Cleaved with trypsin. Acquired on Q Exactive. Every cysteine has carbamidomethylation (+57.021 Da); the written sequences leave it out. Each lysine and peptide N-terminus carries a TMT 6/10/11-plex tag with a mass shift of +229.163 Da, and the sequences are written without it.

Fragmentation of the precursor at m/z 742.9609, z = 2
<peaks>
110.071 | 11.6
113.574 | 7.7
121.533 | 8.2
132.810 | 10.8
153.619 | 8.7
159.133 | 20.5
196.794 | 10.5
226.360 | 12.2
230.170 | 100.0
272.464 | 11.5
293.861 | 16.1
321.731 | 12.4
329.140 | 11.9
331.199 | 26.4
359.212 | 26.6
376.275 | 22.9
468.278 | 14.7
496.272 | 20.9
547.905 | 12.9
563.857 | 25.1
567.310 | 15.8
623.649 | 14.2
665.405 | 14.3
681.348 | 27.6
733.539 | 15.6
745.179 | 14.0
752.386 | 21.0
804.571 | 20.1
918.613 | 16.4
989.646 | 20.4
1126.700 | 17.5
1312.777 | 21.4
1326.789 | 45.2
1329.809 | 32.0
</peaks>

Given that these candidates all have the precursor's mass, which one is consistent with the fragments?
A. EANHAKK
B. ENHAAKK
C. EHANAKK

C: EHANAKK. b and y ions matched in the spectrum: 8 for A, 8 for B and 12 for C.

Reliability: confident, 99%
Fragment assignments: 110.071: immonium H, 230.170: cleaved tag, 359.212: b1, 376.275: y1, 468.278: a2, 496.272: b2, 563.857: y6²⁺, 567.310: b3, 681.348: b4, 733.539: y2, 752.386: b5, 804.571: y3, 918.613: y4, 989.646: y5, 1126.700: y6